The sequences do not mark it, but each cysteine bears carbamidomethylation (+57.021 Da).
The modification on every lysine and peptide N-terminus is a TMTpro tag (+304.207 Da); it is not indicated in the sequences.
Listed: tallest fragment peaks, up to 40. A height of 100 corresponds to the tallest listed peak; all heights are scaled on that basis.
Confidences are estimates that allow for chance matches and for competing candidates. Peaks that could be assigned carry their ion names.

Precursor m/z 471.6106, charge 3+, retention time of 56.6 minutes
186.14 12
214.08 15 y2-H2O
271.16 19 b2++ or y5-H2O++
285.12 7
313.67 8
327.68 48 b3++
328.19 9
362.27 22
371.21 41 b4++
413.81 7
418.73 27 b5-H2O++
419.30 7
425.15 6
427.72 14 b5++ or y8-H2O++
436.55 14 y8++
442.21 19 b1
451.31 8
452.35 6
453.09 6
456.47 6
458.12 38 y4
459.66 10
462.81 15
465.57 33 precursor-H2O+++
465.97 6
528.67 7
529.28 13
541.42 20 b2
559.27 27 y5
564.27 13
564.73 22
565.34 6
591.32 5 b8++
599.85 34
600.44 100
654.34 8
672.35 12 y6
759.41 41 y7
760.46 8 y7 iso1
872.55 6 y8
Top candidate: HVLSLTPEGR (confident)
Modifications: only the fixed ones | Chemical formula: C56[13C]7H106N16[15N]2O18 | Precursor mass error: -0.6 ppm | Share of listed intensity explained: 53% | Source protein: Transcriptional regulator, PadR family (KY5_0543, A0A291Q1E0) | Position in protein: 80-89 | Protein's organism: Streptomyces formicae | Residues the ladder does not order: P7-E8, G9-R10

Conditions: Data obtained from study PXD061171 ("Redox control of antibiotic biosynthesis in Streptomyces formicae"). Organism of origin: Streptomyces formicae. Sample conditions: material: whole-cell biomass; medium: SFM agar; time: 5 days growth. Protease: trypsin. The measurements used Orbitrap Eclipse as the mass spectrometer and CID for fragmentation. Fragment m/z values are accurate only to about 0.5.